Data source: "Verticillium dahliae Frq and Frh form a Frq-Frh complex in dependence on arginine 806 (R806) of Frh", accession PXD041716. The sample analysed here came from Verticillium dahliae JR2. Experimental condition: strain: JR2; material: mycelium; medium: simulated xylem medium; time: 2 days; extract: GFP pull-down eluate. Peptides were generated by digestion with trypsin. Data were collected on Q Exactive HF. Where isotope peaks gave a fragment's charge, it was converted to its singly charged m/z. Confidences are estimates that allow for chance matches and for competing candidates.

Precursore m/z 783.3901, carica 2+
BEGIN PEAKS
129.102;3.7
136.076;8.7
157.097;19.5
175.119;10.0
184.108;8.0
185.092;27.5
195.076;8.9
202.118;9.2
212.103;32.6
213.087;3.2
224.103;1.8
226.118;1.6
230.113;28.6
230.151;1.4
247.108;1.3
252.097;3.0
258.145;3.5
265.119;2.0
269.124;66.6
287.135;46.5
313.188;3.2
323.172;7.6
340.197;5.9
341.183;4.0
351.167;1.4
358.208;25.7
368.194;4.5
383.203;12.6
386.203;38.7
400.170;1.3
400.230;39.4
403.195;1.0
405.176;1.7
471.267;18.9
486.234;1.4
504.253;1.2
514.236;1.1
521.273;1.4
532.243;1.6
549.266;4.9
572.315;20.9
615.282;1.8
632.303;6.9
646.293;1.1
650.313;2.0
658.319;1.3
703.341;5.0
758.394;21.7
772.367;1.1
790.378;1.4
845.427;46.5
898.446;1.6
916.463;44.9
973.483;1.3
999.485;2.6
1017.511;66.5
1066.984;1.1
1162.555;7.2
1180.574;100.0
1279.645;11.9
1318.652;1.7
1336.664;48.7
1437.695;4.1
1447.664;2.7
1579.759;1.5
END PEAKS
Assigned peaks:
- y1 +R, 175.119
- y3 +PQ, 400.230
- y4 +A, 471.267
- y5 +T, 572.315
- y6 +W, 758.394
- y7 +S, 845.427
- y8 +A, 916.463
- y9 +T, 1017.511
- y10 +Y, 1180.574
- y11 +V, 1279.645
- y12 +G, 1336.664
- b2 +(cam)-AT, 230.113
- b3 +G, 287.135
- b4 +V, 386.203
- b5 +Y, 549.266
- b6 +T, 650.313
- y3-NH3, 383.203
- y8-H2O, 898.446
- y10-H2O, 1162.555
- y12-H2O, 1318.652
- b2-H2O, 212.103
- b3-H2O, 269.124
- b4-H2O, 368.194
- b6-H2O, 632.303
- b7-H2O, 703.341
- b8-H2O, 790.378
- a2, 202.118
- a4, 358.208
- a5, 521.273
- internal-GV-CO, 129.102
- internal-GV, 157.097
- internal-PQ, 226.118
- internal-YT-H2O, 247.108
- internal-TGV, 258.145
- internal-YT, 265.119
- imm Y, 136.076
First choice: (cam)-ATGVYTASWTAPQR - 65%
Precursor neutral mass: 1564.766 Da